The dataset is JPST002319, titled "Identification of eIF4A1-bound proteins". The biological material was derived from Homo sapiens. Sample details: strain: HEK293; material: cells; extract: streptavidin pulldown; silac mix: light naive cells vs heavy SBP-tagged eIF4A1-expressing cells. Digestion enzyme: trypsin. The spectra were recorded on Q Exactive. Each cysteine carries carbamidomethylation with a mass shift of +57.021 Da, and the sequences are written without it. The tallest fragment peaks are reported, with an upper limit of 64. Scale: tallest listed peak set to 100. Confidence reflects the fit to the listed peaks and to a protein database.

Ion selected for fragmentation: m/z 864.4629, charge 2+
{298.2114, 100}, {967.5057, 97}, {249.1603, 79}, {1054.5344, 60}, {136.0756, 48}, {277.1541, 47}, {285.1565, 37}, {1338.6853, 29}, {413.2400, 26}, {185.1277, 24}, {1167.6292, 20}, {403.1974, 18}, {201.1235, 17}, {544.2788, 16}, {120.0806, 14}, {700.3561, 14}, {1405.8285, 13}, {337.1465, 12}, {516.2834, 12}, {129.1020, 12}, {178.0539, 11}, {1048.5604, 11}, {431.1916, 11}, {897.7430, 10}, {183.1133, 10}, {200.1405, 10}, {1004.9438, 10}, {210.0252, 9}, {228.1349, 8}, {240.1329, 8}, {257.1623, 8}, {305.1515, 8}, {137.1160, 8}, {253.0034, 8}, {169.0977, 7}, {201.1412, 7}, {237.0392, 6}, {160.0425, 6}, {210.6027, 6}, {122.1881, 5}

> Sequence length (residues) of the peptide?
16 residues in total.

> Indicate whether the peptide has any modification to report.
Yes, the peptide carries a heavy SILAC label on R16.

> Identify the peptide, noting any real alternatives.
LYIGNLSPAVTADDLR[+10.0083], probability 99%

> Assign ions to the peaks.
- y2, 298.2114
- y9, 967.5057
- a2, 249.1603
- y10, 1054.5344
- immonium Y, 136.0756
- b2, 277.1541
- int. IGN, 285.1565
- y13, 1338.6853
- y3, 413.2400
- y1, 185.1277
- y11, 1167.6292
- int. LS, 201.1235
- b5-NH3, 544.2788
- y6, 700.3561
- int. LS-H2O, 183.1133
- int. NL-CO, 200.1405
- int. NL, 228.1349
- int. PA, 169.0977

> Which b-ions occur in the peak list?
b2.

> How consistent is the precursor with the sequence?
The calculated value is m/z 864.4637, and the resulting error is -1.0 ppm.

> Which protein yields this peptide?
Insulin-like growth factor 2 mRNA-binding protein 2 (IGF2BP2, Q9Y6M1), residues 5 to 20.